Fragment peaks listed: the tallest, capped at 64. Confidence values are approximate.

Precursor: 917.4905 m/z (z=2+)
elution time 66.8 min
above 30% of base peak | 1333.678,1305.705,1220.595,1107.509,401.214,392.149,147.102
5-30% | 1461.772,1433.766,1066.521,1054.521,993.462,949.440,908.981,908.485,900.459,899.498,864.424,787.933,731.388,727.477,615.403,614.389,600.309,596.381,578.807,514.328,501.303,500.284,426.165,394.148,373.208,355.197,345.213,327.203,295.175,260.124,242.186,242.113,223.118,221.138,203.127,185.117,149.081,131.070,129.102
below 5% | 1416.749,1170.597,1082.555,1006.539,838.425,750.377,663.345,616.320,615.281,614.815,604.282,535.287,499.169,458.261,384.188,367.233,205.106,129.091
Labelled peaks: 242.113 (b3-18), 242.186 (IK internal), 260.124 (b3), 345.213 (a4), 355.197 (b4-18), 373.208 (b4), 384.188 (y3-17), 401.214 (y3), 500.284 (y4), 501.303 (b5), 596.381 (b6-18), 614.389 (b6), 663.345 (y5), 727.477 (b7), 731.388 (y12^2+), 750.377 (y6), 787.933 (y13^2+), 864.424 (y7), 908.485 (prec-18^2+), 908.981 (prec-17^2+), 993.462 (y8), 1107.509 (y9), 1220.595 (y10), 1333.678 (y11), 1416.749 (b13-17), 1433.766 (b13), 1461.772 (y12)
First choice: TGTIKLLNENSYVPRE (prob. 0.99)
Modified residues: none
Mass error: +1.8 ppm
Share of listed intensity explained: 50%
Cleavages seen: 11 of 15
Organism: Homo sapiens
Precursor neutral mass: 1832.966 Da
Residues the ladder does not order: T1-T3, P14-E16

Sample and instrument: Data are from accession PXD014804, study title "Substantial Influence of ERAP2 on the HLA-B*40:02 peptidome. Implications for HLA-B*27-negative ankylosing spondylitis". The sample originates from Homo sapiens. The study asks how the aminopeptidase ERAP2 shapes the peptide repertoire presented by HLA-B*40:02, an MHC class I allele linked to ankylosing spondylitis. HLA-B*40:02-bound peptides from wild-type and CRISPR ERAP2-knockout C1R-B*40:02 transfectant cells were compared by label-free quantitative LC-MS/MS, with three independent preparations per cell line. Experimental condition: strain: HMy2.C1R transfected with HLA-B*40:02; material: B lymphoblastoid cells; extract: HLA class I-bound peptides (W6/32 immunoaffinity, acid elution). The workflow contained no protease digestion step. Instrument = Q Exactive; fragmentation = HCD.